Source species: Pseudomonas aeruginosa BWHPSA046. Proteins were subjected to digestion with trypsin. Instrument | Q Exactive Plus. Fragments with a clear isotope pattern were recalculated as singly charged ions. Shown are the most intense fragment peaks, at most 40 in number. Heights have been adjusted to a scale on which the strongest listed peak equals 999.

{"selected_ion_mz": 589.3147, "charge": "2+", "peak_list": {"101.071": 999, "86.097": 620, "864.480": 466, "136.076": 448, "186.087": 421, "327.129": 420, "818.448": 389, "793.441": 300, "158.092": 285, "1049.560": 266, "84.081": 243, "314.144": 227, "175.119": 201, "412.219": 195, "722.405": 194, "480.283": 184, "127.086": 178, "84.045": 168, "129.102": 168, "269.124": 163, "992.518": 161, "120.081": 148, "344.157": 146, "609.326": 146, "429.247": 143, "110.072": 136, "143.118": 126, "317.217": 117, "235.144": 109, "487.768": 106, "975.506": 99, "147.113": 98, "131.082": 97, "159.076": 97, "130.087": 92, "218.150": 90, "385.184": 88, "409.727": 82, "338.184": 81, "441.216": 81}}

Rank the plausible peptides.
(+57.02)-AGQAALEYGLK
Posterior probability: 0.85

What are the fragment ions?
84.045 imm(E-H2O), 84.081 imm(K-NH3), 86.097 imm(L/I), 101.071 a1, 129.102 y1-H2O, 130.087 y1-NH3, 136.076 imm(Y), 147.113 y1, 158.092 a2, 186.087 b2, 314.144 b3, 317.217 y3, 385.184 b4, 480.283 y4, 487.768 y9-H2O 2+, 609.326 y5, 722.405 y6, 793.441 y7, 864.480 y8, 975.506 y9-NH3, 1049.560 y10